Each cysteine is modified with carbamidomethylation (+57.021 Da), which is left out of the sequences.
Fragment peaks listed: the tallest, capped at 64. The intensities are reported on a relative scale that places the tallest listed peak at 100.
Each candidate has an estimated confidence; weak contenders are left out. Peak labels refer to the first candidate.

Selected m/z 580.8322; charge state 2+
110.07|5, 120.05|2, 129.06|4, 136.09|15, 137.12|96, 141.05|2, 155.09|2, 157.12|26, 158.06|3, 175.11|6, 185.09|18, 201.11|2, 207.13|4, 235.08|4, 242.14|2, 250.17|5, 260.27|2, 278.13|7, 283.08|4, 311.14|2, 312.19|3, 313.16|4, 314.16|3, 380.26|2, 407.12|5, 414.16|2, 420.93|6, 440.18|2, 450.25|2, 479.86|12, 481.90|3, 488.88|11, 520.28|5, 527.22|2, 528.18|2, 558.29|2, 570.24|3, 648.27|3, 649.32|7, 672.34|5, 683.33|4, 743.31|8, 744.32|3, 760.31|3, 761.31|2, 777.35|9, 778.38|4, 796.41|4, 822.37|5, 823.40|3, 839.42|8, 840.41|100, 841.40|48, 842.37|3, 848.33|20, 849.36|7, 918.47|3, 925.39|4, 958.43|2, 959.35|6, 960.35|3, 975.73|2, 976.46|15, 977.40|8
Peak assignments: 157.12 a(2) | 185.09 y(1) or b(2) | 314.16 y(2) | 479.86 y(8)-18^2 or b(9)-18^2 | 488.88 y(8)^2 or b(9)^2 | 558.29 y(4) | 672.34 y(5) | 743.31 y(6) | 744.32 y(6) isotope | 822.37 y(7)-18 | 840.41 y(7) | 841.40 y(7) isotope | 976.46 y(8) or b(9)
Likeliest peptide: ALK(+8)PANMLER(+10)
Estimated probability: 99%
Close rivals: n/a
Calculated monoisotopic mass: 1159.6502 Da | Error: -0.3 ppm | Cleavages seen: 5 of 9

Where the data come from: The specimen is from Homo sapiens. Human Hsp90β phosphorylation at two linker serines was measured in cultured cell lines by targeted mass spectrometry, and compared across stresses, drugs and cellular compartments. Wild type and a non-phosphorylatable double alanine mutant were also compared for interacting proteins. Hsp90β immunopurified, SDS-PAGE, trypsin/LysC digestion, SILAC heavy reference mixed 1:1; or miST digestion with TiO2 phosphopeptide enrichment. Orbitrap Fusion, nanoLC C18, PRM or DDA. Which instrument? Orbitrap Fusion. Fragment m/z values are accurate only to about 0.5.